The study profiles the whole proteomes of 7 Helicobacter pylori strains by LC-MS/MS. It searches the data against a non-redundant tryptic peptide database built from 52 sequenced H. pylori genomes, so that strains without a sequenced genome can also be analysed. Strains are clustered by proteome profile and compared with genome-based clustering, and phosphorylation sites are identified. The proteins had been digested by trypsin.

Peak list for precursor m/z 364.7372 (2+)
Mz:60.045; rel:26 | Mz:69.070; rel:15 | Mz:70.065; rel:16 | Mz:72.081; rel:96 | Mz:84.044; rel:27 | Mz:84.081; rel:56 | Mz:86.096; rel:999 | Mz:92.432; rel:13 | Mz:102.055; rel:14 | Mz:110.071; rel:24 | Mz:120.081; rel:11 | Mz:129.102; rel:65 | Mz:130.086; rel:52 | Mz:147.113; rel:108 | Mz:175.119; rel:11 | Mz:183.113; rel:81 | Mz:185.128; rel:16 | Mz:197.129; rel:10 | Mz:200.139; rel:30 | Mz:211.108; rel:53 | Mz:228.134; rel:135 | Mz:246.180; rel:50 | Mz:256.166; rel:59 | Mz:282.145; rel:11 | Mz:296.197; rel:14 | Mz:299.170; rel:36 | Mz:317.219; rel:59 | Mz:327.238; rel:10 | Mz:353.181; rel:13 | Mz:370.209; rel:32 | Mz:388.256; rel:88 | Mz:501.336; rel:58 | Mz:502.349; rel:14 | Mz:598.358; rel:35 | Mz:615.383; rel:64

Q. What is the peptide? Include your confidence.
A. LNALGLK (strong, 90%) / LNALGIK (very weak, 5%)
The sequence fits with Ile and with Leu.

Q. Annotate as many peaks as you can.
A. immonium K-NH3 84.081, immonium L/I 86.096, y1-H2O 129.102, y1-NH3 130.086, y1 147.113, int(AL) 185.128, a2 200.139, b2-NH3 211.108, b2 228.134, b3-NH3 282.145, b3 299.170, y3 317.219, y5 501.336, y6-NH3 598.358, y6 615.383